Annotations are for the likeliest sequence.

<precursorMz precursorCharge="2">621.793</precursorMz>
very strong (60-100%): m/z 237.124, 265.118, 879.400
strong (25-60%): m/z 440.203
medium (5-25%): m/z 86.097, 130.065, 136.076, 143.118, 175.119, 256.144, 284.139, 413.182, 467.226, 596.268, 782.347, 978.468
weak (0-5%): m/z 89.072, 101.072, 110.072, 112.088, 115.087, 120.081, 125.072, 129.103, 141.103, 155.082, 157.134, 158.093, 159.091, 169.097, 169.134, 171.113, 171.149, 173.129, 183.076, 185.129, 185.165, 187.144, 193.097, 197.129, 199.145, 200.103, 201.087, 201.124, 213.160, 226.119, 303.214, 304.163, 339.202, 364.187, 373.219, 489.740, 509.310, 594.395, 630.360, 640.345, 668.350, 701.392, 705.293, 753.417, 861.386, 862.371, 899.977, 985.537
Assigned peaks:
175.119	y1
304.163	y2
467.226	y3
596.268	y4
782.347	y5
879.400	y6
440.203	y6++
978.468	y7
489.740	y7++
265.118	b2
364.187	b3
158.093	y1-NH3
861.386	y6-H2O
862.371	y6-NH3
237.124	a2
169.134	internal VP-CO
197.129	internal VP
256.144	internal PW-CO
284.139	internal PW
413.182	internal PWE
705.293	internal PWEYE
112.088	immonium R-NH3
136.076	immonium Y
159.091	immonium W
First choice: TYVPWEYER - 0.99
Mods: none | Chemical formula: C59H79N13O17 | Theoretical neutral mass: 1241.5717 Da | Cleavages seen: 7 of 8 | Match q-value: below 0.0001 | From protein: Oxygenase subunit protein (FRAAL1810, Q0RPR9) | Residues: 248-256 | Precursor neutral mass: 1241.571 Da | Stretches of unproven order: T1-Y2

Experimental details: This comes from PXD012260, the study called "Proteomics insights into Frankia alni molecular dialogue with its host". Origin (species): Frankia alni ACN14a. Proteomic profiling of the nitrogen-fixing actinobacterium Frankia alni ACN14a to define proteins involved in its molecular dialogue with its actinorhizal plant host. Recorded for this sample: strain: ACN14a. enzyme=trypsin. Spectra were acquired on Q Exactive.